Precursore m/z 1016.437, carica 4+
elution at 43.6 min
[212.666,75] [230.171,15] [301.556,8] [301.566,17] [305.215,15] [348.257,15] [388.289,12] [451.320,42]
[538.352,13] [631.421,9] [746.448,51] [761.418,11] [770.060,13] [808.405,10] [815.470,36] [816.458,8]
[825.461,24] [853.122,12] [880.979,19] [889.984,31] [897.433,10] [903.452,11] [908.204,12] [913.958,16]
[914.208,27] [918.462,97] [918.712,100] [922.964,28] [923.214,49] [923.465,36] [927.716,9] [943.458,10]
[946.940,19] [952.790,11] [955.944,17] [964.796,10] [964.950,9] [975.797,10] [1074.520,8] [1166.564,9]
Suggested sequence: (tmtpro)-GLRDS(ph)PS(ph)S(ph)S(ph)EDREEDEPSSRPVTSQTASK(tmtpro) (10%); or (tmtpro)-GLRDS(ph)PSS(ph)S(ph)EDREEDEPSSRPVTSQT(ph)ASK(tmtpro) (10%); or (tmtpro)-GLRDS(ph)PS(ph)SS(ph)EDREEDEPSSRPVTSQT(ph)ASK(tmtpro) (5%); or (tmtpro)-GLRDS(ph)PSS(ph)S(ph)EDREEDEPSSRPVTS(ph)QTASK(tmtpro) (5%); or something unlisted (70%)
Too few site-determining ions to place the modification firmly.
Precursor neutral mass: 4061.719 Da
Identified fragments (top candidate):
[212.666,75](unassigned) [230.171,15](unassigned) [301.556,8](unassigned) [301.566,17](unassigned) [305.215,15](intact tag) [348.257,15](unassigned) [388.289,12](unassigned) [451.320,42](y1)
[538.352,13](y2) [631.421,9](b3) [746.448,51](b4) [761.418,11](unassigned) [770.060,13](y18+++) [808.405,10](y19+++) [815.470,36](b5-H3PO4) [816.458,8](y13-H2O++)
[825.461,24](y13++) [853.122,12](unassigned) [880.979,19](y14-H2O++) [889.984,31](y14++) [897.433,10](unassigned) [903.452,11](unassigned) [908.204,12](unassigned) [913.958,16](unassigned)
[914.208,27](unassigned) [918.462,97](unassigned) [918.712,100](unassigned) [922.964,28](unassigned) [923.214,49](unassigned) [923.465,36](unassigned) [927.716,9](unassigned) [943.458,10](unassigned)
[946.940,19](unassigned) [952.790,11](unassigned) [955.944,17](unassigned) [964.796,10](unassigned) [964.950,9](unassigned) [975.797,10](unassigned) [1074.520,8](unassigned) [1166.564,9](unassigned)

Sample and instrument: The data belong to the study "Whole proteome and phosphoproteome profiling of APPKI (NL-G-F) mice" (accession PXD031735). Sample from Mus musculus. The sample: material: brain. Peptides were generated by digestion with trypsin. Which instrument and fragmentation? Q Exactive HF and HCD.